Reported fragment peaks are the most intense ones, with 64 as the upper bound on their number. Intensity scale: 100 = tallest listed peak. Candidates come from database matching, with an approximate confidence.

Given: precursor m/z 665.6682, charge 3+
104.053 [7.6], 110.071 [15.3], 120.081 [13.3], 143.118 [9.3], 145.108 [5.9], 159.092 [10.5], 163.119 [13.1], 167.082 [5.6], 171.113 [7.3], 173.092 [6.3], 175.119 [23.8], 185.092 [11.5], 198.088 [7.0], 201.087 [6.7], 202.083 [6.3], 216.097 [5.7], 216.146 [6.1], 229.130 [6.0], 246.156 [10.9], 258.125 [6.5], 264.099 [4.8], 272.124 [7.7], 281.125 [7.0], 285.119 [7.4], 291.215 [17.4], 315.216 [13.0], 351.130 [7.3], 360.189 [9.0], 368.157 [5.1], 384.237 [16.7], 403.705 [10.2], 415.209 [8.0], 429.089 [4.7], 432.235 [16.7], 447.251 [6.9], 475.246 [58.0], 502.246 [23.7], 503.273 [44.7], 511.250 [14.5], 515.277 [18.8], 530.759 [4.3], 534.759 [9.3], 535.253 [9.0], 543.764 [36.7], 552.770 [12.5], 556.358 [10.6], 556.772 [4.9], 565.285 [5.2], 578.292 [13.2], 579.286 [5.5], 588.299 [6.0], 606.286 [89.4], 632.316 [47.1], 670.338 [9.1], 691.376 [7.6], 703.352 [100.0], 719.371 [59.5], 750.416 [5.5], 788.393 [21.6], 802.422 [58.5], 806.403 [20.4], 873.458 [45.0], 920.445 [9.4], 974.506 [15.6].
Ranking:
1) [iTRAQ4plex]-AVC[Carbamidomethyl]MLSNTTAVAEAWAR | very strong, 99%
Monoisotopic mass: 1993.9836 Da
Precursor mass error: -0.4 ppm
Share of listed intensity explained: 70%
Cleavages seen: 16 of 16
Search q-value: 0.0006
Protein match: Tubulin alpha-1C chain (TUBA1C, Q9BQE3)
Position in protein: 374-390
Neutral mass: 1993.983 Da
Ion assignments: Imm-M (104.053) | AV-CO internal (143.118) | tag ion (145.108) | Imm-W (159.092) | AV internal (171.113) | TA internal (173.092) | y1 (175.119) | NT-H2O internal (198.088) | AE internal (201.087) | SN internal (202.083) | NT internal (216.097) | b1 (216.146) | y2-NH3 (229.130) | y2 (246.156) | AW internal (258.125) | AEA internal (272.124) | b2 (315.216) | y3-NH3 (415.209) | y3 (432.235) | a3 (447.251) | b3 (475.246) | y4 (503.273) | a4 (578.292) | b4 (606.286) | y5 (632.316) | a5 (691.376) | y6 (703.352) | b5 (719.371) | b6-H2O (788.393) | y7 (802.422) | b6 (806.403) | y8 (873.458) | b7 (920.445) | y9 (974.506)

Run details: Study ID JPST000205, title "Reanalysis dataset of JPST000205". Organism of origin: Homo sapiens. Quantitative proteomics comparing a metastatic clone of the colorectal cancer cell line HCT116 with its non-metastatic parent clone. Samples were iTRAQ 4-plex labelled (metastatic: 116/117. Protease for the digest: trypsin. Mass spectrometer used: LTQ Orbitrap Velos.